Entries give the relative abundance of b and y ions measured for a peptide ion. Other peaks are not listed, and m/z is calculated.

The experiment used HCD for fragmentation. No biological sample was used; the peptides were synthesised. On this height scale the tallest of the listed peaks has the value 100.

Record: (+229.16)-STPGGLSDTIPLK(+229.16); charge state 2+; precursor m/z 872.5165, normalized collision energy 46
376.2757 100 = y1; 317.2022 98 = b1; 586.4125 95 = y3; 418.2499 70 = b2; 944.4886 40 = b8; 629.3456 31 = b5; 489.3598 23 = y2; 572.3242 16 = b4; 714.4190 13 = y12++; 742.4297 11 = b6;
1045.5364 8 = b9; 829.4617 6 = b7; 699.4966 5 = y4

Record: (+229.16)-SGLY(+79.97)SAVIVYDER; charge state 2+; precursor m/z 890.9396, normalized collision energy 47
304.1616 100 = y2; 175.1190 59 = y1; 374.2237 22 = b2; 487.3078 20 = b3; 888.4066 20 = b6; 317.2022 17 = b1; 817.3694 11 = b5; 987.4750 10 = b7; 730.3374 8 = b4; 681.3203 5 = y5;
419.1885 4 = y3; 582.2518 3 = y4; 794.4043 3 = y6; 893.4727 2 = y7

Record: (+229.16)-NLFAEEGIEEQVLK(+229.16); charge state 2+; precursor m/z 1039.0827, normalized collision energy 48
344.2131 100 = b1; 457.2972 45 = b2; 604.3656 33 = b3; 376.2757 24 = y1; 675.4027 14 = b4; 489.3598 13 = y2; 804.4453 12 = b5; 990.5094 10 = b7; 933.4879 5 = b6; 588.4282 3 = y3;
1103.5934 2 = b8; 716.4868 1 = y4

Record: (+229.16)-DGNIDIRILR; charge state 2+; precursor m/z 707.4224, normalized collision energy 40
744.3726 100 = b5; 175.1190 63 = y1; 516.2615 30 = b3; 345.1971 28 = b1; 670.4722 26 = y5; 535.3275 18 = y9++; 335.7398 15 = y5++; 401.2871 15 = y3; 288.2030 13 = y2; 507.2825 13 = b7++;
857.4566 9 = b6; 402.2186 6 = b2; 620.3666 6 = b9++; 1069.6477 6 = y9; 1013.5577 3 = b7; 1126.6418 3 = b8; 785.4992 2 = y6; 563.8245 1 = b8++

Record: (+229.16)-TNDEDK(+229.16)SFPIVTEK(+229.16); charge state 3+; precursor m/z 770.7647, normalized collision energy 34
698.3615 100 = b8++; 753.9684 77 = y9++; 915.5712 67 = y6; 606.3660 62 = y3; 624.8273 52 = b7++; 804.3573 52 = b5; 705.4344 51 = y4; 560.2878 47 = b3; 803.4299 44 = b10++; 376.2757 41 = y1;
746.8878 25 = b9++; 876.0032 23 = y11++; 505.3183 22 = y2; 581.3112 18 = b6++; 852.9641 17 = b11++; 331.2179 11 = b1; 811.4819 9 = y10++; 818.5185 9 = y5; 1062.6396 8 = y7; 458.2893 6 = y6++;
968.0092 6 = b13++; 1149.6716 6 = y8; 445.2608 5 = b2; 990.5381 5 = y13++; 903.4879 4 = b12++; 1248.6472 4 = b7; 1395.7156 4 = b8; 531.8235 3 = y7++; 933.5167 3 = y12++

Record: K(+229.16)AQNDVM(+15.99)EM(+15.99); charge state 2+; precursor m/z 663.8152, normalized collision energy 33
786.4307 100 = b5; 885.4991 86 = b6; 442.1312 46 = y3; 166.0532 43 = y1; 429.3023 33 = b2; 295.0958 23 = y2; 557.3608 23 = b3; 443.2532 17 = b6++; 393.7190 15 = b5++; 671.4038 15 = b4;
1032.5345 13 = b7

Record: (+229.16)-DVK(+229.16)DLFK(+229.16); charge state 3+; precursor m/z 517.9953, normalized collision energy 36
458.7788 100 = b4++; 636.4282 43 = y3; 604.3943 38 = y6++; 345.1971 23 = b1; 376.2757 20 = y1; 523.3442 18 = y2; 515.3209 15 = b5++; 588.8551 12 = b6++; 554.8602 11 = y5++; 751.4551 10 = y4;
444.2656 7 = b2; 401.2654 6 = b3++; 916.5504 5 = b4; 1029.6345 2 = b5; 1176.7029 2 = b6

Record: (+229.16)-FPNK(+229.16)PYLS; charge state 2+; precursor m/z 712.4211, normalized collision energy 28
1047.6036 100 = y7; 377.2386 80 = b1; 659.8998 67 = b7++; 473.2997 38 = b4++; 603.3578 38 = b6++; 524.3054 8 = y7++; 836.5079 6 = y5; 945.5922 6 = b4; 479.2500 5 = y4; 950.5508 4 = y6;
521.8261 3 = b5++; 588.3343 3 = b3; 474.2914 1 = b2

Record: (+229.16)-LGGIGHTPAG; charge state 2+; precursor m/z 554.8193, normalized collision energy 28
244.1292 100 = y3; 433.2583 62 = b7++; 865.5093 53 = b7; 382.7345 25 = b6++; 764.4617 18 = b6; 345.1768 15 = y4; 517.3032 15 = b9++; 627.4027 12 = b5; 570.3813 6 = b4; 481.7847 4 = b8++;
343.2543 2 = b1; 147.0764 1 = y2; 457.2972 1 = b3

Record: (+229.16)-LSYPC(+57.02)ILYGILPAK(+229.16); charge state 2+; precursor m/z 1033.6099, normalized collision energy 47
430.2863 100 = b2; 343.2543 88 = b1; 376.2757 52 = y1; 544.3656 49 = y3; 593.3496 35 = b3; 850.4330 17 = b5; 447.3128 11 = y2; 657.4497 8 = y4; 963.5171 7 = b6; 1076.6012 4 = b7;
690.4024 2 = b4; 827.5552 2 = y6; 1296.6859 1 = b9

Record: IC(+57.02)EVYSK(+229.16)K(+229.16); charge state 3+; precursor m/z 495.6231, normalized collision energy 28
606.3737 100 = y6++; 492.3181 52 = y4++; 541.8524 39 = y5++; 686.3890 35 = y7++; 376.2757 18 = y1; 274.1220 16 = b2; 410.7865 16 = y3++; 403.1646 9 = b3; 367.2704 3 = y2++; 502.2330 3 = b4